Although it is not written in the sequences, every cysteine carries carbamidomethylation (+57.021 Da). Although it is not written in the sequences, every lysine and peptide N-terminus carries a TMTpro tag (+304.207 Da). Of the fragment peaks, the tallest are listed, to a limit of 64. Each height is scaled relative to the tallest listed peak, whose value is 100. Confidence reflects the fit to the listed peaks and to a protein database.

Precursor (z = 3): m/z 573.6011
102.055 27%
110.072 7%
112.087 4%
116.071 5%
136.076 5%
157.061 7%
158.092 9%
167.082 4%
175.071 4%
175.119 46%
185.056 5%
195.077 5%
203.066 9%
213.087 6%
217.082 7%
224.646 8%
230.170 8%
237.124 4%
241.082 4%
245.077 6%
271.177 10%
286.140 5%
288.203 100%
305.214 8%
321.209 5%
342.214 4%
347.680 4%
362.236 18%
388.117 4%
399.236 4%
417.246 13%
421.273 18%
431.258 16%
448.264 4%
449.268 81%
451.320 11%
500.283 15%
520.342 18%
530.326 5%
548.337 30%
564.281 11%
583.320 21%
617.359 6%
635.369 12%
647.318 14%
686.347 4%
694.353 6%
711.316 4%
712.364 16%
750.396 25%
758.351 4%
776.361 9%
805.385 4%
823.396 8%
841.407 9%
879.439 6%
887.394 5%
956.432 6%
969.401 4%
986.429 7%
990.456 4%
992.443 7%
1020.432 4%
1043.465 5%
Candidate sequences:
1. GSVSDEEM(ox)M(ox)ELR (0.99)
Modified residues: oxidation on M8 and oxidation on M9
Chemical formula: C62[13C]7H116N16[15N]2O28S2
Explained intensity: 73%
Backbone bonds with an ion: 11 of 11
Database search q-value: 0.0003
Source protein: Plastin-2 (LCP1, P13796)
Species: Homo sapiens
Precursor neutral mass: 1717.781 Da
Order taken from the database: none
Labelled peaks:
| m/z | ion |
|---|---|
| 102.055 | immonium E |
| 112.087 | immonium R-NH3 |
| 158.092 | y1-NH3 |
| 175.071 | int. SD-CO |
| 175.119 | y1 |
| 185.056 | int. SD-H2O |
| 203.066 | int. SD |
| 217.082 | int. DE-CO |
| 245.077 | int. DE |
| 271.177 | y2-NH3 |
| 288.203 | y2 |
| 305.214 | whole tag |
| 362.236 | b1 |
| 399.236 | y3-H2O |
| 417.246 | y3 |
| 421.273 | a2 |
| 431.258 | b2-H2O |
| 449.268 | b2 |
| 500.283 | y4-CH4SO |
| 520.342 | a3 |
| 530.326 | b3-H2O |
| 548.337 | b3 |
| 564.281 | y4 |
| 617.359 | b4-H2O |
| 635.369 | b4 |
| 647.318 | y5-CH4SO |
| 711.316 | y5 |
| 750.396 | b5 |
| 776.361 | y6-CH4SO |
| 879.439 | b6 |
| 969.401 | y7 |
| 1020.432 | y8-CH4SO |

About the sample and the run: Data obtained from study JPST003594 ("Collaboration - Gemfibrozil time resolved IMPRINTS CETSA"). Taxon: Homo sapiens. The sample: strain: PC3; fraction: 18. The digest was prepared with trypsin. Precursors were fragmented using HCD; instrument: Q Exactive.